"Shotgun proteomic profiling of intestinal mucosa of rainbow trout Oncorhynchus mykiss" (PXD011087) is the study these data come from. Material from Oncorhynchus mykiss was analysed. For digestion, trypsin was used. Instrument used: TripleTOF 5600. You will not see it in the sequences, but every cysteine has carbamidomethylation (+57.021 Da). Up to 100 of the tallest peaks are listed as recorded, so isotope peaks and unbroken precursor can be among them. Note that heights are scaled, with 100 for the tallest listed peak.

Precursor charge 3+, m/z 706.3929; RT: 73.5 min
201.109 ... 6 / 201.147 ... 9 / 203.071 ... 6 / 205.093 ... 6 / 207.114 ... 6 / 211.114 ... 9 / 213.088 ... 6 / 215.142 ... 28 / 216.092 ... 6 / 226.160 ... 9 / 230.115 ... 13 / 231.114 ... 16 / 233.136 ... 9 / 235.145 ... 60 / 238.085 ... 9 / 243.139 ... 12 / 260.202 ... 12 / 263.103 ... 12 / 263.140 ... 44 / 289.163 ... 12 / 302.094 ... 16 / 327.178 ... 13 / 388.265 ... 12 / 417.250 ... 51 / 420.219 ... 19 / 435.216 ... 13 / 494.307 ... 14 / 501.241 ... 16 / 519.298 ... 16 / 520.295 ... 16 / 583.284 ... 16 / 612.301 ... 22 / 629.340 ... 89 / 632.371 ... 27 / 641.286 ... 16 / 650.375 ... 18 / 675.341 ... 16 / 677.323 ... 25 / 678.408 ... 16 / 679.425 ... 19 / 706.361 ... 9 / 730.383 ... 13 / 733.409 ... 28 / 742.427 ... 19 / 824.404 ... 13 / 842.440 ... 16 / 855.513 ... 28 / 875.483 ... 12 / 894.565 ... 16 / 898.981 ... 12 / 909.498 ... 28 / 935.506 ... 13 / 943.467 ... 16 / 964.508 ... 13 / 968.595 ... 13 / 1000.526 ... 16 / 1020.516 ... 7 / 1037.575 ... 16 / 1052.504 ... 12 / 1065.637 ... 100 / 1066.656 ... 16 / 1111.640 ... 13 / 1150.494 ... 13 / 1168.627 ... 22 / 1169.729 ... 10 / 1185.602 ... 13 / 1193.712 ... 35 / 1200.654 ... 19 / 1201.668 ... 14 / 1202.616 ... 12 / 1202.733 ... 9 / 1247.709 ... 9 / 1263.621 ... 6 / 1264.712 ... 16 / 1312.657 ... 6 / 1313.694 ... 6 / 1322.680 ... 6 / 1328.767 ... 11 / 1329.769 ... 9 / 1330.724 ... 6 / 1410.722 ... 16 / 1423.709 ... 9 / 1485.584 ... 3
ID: VYIGSFWAQPLLIPDNRK
Reliability: very strong
Mods: none
Chemical formula: C101H153N25O25
Precursor error: +4.7 ppm
Bond coverage: 9 of 17
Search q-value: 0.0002
Observed mass: 2116.157 Da
Order not shown by the fragments: V1-Y2, I3-W7, P14-D15, N16-K18
Assignments:
ion	m/z
y3 +NRK	417.250
y5 +PD	629.340
y6 +I	742.427
y7 +L	855.513
y8 +L	968.595
y9 +P	1065.637
y10 +Q	1193.712
y11 +A	1264.712
b2 +VY	263.140
b9	1052.504
y5-NH3	612.301
y11-NH3	1247.709
y17-H2O++	1000.526
a2	235.145